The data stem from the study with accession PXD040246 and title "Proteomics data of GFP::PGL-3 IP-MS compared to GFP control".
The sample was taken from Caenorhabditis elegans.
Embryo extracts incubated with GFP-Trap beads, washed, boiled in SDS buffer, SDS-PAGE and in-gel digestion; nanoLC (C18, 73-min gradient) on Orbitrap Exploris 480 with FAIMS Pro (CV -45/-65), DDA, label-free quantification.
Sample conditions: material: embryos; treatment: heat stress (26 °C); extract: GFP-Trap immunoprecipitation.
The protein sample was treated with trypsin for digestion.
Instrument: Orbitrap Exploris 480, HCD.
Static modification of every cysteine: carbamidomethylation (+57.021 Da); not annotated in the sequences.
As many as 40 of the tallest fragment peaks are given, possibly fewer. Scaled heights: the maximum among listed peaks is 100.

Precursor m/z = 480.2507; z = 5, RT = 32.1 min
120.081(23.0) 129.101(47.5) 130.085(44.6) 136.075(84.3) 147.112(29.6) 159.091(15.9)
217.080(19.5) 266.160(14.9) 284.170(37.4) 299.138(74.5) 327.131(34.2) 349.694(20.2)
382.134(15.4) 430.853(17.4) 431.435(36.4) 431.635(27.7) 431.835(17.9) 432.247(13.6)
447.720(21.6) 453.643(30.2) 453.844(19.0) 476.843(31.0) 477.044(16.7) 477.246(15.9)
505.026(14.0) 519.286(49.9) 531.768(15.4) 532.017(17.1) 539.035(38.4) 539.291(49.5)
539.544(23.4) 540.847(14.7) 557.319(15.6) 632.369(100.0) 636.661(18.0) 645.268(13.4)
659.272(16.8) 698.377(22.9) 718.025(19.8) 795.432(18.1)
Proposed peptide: DEHYSPHWQHLQQLRPVVK
Match probability: 60%
Fragment annotation: 147.112 [y1 +K]; 540.847 [y9 2+]; 431.435 [y17 5+]; 382.134 [b3 +DEH]; 659.272 [b10 2+]; 718.025 [b17 3+]; 129.101 [y1-H2O]; 130.085 [y1-NH3]; 217.080 [a2]; 476.843 [parent-NH3 5+]; 136.075 [Imm-Y]; 159.091 [Imm-W]; 431.635 [y17 5+ M+1]; 431.835 [y17 5+ M+2]; 477.044 [parent-NH3 5+ M+1]; 477.246 [parent-NH3 5+ M+2]